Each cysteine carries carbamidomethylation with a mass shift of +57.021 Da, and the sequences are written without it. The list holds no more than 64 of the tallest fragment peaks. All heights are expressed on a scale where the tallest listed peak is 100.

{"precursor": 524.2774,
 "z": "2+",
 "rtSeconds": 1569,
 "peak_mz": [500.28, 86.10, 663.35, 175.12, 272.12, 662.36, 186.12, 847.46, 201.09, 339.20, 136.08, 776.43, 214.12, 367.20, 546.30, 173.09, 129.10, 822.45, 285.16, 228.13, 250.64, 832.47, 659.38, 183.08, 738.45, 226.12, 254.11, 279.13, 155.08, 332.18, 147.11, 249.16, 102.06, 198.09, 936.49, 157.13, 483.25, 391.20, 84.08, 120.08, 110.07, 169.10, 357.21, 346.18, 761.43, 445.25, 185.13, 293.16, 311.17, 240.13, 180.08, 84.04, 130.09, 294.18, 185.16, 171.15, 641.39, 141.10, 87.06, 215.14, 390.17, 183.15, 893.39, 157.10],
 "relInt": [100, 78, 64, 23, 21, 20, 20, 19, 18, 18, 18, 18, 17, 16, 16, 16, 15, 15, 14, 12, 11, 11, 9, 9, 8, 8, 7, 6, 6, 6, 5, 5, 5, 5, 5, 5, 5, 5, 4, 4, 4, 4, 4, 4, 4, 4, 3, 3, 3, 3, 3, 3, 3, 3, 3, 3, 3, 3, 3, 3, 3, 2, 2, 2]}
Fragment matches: 175.12 = y1, 500.28 = y4, 250.64 = y4++, 663.35 = y5, 332.18 = y5++, 776.43 = y6, 847.46 = y7, 201.09 = b2, 272.12 = b3, 483.25 = y4-NH3, 183.08 = b2-H2O, 254.11 = b3-H2O, 367.20 = b4-H2O, 102.06 = a1, 173.09 = a2, 157.13 = int. AL-CO, 185.13 = int. AL, 84.04 = imm. E-H2O, 86.10 = imm. L/I, 136.08 = imm. Y
Putative peptide: EAALYPIDR [confident, 99%]
Elemental formula: C47H74N12O15; Share of listed intensity explained: 60%; Backbone bonds with an ion: 5 of 8; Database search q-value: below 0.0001; Observed mass: 1046.540 Da

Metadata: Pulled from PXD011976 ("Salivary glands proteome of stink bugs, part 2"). Sample origin: Nezara viridula. The sample: material: salivary glands; sex and stage: mature female; extract: soluble protein extract, trypsin digest. Digested with trypsin. Instrument | Q Exactive Plus.